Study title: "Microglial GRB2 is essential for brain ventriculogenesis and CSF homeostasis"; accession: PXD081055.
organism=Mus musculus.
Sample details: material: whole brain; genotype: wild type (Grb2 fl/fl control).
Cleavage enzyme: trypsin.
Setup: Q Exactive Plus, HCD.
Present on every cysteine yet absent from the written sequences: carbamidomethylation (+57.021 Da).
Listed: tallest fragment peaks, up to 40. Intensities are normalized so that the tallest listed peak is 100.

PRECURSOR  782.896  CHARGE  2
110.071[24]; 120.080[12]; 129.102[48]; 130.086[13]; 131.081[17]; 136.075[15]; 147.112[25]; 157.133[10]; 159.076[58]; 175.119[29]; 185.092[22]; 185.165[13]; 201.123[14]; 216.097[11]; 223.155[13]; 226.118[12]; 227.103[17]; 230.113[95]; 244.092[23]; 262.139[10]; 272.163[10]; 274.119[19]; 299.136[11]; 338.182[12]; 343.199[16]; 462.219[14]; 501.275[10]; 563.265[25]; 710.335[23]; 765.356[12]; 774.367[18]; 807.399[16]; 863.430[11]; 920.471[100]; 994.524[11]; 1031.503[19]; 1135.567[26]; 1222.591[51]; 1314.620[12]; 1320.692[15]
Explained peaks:
- y1 +K, 147.112
- y2 +D, 262.139
- y4 +AE, 462.219
- y5 +T, 563.265
- y6 +F, 710.335
- y8 +PL, 920.471
- y10 +SQ, 1135.567
- y11 +S, 1222.591
- b2 +SA, 159.076
- b3 +A, 230.113
- b4 +L, 343.199
- y1-H2O, 129.102
- y1-NH3, 130.086
- y9-NH3, 1031.503
- a2, 131.081
- internal LS, 201.123
- internal SQ, 216.097
- internal QP, 226.118
- immonium F, 120.080
Possible sequences:
1. SAALSSQPLFTAEDK, 99%
Mods: none; Elemental formula: C68H109N17O25; Calculated mass: 1563.7781 Da; Intensity explained: 65%; Backbone bonds with an ion: 10 of 14